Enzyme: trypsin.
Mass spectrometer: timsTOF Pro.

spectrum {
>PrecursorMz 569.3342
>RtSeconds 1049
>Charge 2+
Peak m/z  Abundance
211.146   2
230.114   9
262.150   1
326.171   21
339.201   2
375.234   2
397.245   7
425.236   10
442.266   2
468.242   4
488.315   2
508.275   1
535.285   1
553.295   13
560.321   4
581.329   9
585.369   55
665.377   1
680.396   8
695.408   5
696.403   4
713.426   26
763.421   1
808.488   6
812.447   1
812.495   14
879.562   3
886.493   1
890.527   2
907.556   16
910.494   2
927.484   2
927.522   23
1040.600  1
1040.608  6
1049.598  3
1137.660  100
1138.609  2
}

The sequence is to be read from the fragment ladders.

The neutral mass of the precursor (m/z 569.3342, 2+) is 1136.654 Da.

y series from the C-terminal end, starting value H2O + H+ (19.018):
y2 262.150: +243.132 = perhaps D + K, or R + S (order unknown)
y3 375.234: +113.084 = L/I
y4 488.315: +113.081 = L/I
y5 585.369: +97.054 = P
y6 713.426: +128.057 = Q
y7 812.495: +99.069 = V
y8 927.522: +115.027 = D
y9 1040.608: +113.086 = L/I
Mass difference, last y ion to MH+: 97.05 = P

b series (read from the N-terminus; start 1.007, a proton):
b2 211.146: +210.139 = perhaps L/I + P (order unknown)
b3 326.171: +115.025 = D
b4 425.236: +99.065 = V
b5 553.295: +128.059 = Q

Putting the steps together: PLDVQPLL[243.132 Da]. This is not a full sequence. L is written for L/I.

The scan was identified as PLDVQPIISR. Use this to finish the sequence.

Gap 243.132 -> SR (243.133)
Total: 1136.655 Da calculated, 1136.654 Da from the precursor.

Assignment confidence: confident, 99%
Fragment annotation: b2 at 211.146 | y2 at 262.150 | b3 at 326.171 | internal QPI at 339.201 | y3 at 375.234 | a4 at 397.245 | b4 at 425.236 | y4 at 488.315 | b5-H2O at 535.285 | b5 at 553.295 | parent-H2O++ at 560.321 | y5 at 585.369 | y6-H2O at 695.408 | y6-NH3 at 696.403 | y6 at 713.426 | y7 at 812.495 | y8-NH3 at 910.494 | y8 at 927.522 | y9 at 1040.608 | parent at 1137.660